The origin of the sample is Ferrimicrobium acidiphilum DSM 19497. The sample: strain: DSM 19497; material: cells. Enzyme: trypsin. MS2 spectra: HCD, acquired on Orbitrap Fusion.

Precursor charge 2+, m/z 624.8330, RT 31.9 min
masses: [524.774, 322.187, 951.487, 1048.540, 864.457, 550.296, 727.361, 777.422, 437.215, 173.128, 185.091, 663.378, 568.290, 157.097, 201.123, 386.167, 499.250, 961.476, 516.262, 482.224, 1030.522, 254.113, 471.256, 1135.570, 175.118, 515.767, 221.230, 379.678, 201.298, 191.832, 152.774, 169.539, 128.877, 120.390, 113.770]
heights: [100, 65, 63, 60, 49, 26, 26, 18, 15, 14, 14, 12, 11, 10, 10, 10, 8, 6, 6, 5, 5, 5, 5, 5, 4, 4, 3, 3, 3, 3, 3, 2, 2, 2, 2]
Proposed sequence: LSPSSNIIDFR 0.99
PTMs: none | Elemental formula: C55H89N15O18 | Calculated monoisotopic mass: 1247.6510 Da | Explained intensity: 88% | Bond coverage: 10 of 10 | Taxon: Ferrimicrobium acidiphilum | Residues whose order the peaks leave open: none
Labelled peaks: 157.097 int. SP-CO, 173.128 a2, 175.118 y1, 185.091 int. SP, 201.123 b2, 322.187 y2, 386.167 int. PSSN, 437.215 y3, 499.250 int. PSSNI, 515.767 y9-H2O(2+), 516.262 y9-NH3(2+), 524.774 y9(2+), 550.296 y4, 568.290 y10(2+), 663.378 y5, 777.422 y6, 864.457 y7, 951.487 y8, 1030.522 y9-H2O, 1048.540 y9, 1135.570 y10